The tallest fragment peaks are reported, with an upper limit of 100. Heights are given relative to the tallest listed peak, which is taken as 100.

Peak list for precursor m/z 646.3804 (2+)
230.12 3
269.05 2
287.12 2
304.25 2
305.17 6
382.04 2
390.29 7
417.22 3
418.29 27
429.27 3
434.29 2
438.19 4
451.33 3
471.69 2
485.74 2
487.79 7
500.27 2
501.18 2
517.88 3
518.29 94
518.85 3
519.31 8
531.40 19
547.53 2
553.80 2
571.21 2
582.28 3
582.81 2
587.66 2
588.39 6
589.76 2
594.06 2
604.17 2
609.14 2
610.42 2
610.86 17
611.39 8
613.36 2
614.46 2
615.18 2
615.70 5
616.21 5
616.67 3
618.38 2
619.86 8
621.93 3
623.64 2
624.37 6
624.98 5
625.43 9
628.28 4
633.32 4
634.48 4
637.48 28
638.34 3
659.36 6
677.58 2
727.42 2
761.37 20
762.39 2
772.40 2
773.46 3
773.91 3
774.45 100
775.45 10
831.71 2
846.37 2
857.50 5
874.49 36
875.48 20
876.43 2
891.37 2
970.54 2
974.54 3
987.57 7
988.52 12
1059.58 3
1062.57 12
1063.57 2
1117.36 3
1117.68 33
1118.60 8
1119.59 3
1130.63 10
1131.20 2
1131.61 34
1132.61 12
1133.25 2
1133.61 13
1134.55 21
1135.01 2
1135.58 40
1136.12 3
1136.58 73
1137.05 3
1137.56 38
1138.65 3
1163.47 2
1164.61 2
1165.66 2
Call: [TMTpro]-LLGADTLER, 99%
Formula: C50[13C]7H99N13[15N]2O18
Calculated mass: 1290.7468 Da
Precursor mass error: -0.4 ppm
Species: Streptomyces formicae
Precursor neutral mass: 1290.746 Da
Order not shown by the fragments: none
Interpreted peaks: 390.29 [a1], 417.22 [y3], 418.29 [b1], 500.27 [y4-H2O], 518.29 [y4], 531.40 [b2], 588.39 [b3], 633.32 [y5], 637.48 [prec-H2O^2+], 659.36 [b4], 761.37 [y7], 762.39 [y7 isotope], 774.45 [b5], 775.45 [b5 isotope], 874.49 [y8], 970.54 [b7-H2O], 988.52 [b7], 1117.68 [b8], 1118.60 [b8 isotope]

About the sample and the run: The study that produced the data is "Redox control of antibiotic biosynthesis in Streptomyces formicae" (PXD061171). Material from Streptomyces formicae was analysed. Recorded for this sample: material: whole-cell biomass; medium: SFM agar; time: 5 days growth. Cleavage enzyme: trypsin. Measured on Orbitrap Eclipse (CID). MS2 resolution: low (0.5 m/z tolerance).